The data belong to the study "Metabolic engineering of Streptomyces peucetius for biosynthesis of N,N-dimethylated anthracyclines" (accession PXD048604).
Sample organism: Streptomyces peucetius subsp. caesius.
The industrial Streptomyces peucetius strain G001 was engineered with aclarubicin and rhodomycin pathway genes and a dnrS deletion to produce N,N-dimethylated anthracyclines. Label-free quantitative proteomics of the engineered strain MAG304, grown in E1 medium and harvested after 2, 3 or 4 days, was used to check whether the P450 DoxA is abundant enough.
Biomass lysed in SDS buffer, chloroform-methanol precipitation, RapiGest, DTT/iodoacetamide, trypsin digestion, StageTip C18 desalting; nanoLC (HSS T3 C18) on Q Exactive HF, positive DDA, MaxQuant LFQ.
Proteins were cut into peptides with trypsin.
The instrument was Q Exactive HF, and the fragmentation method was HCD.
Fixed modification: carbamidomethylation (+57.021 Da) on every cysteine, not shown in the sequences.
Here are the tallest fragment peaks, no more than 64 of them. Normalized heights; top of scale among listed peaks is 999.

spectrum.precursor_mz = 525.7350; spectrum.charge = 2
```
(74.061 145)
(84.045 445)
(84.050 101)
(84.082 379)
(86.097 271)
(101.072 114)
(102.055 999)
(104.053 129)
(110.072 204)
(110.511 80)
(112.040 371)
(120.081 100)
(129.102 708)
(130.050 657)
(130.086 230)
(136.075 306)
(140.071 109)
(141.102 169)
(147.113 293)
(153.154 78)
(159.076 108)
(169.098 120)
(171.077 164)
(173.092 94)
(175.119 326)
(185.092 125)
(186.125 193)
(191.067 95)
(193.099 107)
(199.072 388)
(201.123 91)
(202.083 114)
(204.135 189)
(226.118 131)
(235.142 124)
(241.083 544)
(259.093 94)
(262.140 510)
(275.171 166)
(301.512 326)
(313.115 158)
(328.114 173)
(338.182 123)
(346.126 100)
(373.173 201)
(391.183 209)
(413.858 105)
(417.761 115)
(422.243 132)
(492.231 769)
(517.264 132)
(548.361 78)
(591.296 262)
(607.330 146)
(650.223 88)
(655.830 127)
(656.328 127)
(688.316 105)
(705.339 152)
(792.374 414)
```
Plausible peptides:
#1 (+42.01)-SESNVTEDK	0.99
Precursor mass error: +3.9 ppm
Backbone bonds with an ion: 8 of 8
Precursor neutral mass: 1049.455 Da
Annotated peaks: 74.061 is imm(T), 84.045 is imm(E-H2O), 84.082 is imm(K-NH3), 102.055 is a1, 129.102 is y1-H2O, 130.050 is b1, 130.086 is y1-NH3, 147.113 is y1, 201.123 is internal VT, 202.083 is internal SN, 241.083 is b2-H2O, 259.093 is b2, 262.140 is y2, 328.114 is b3-H2O, 346.126 is b3, 373.173 is y3-H2O, 391.183 is y3, 492.231 is y4, 591.296 is y5, 688.316 is y6-NH3, 705.339 is y6, 792.374 is y7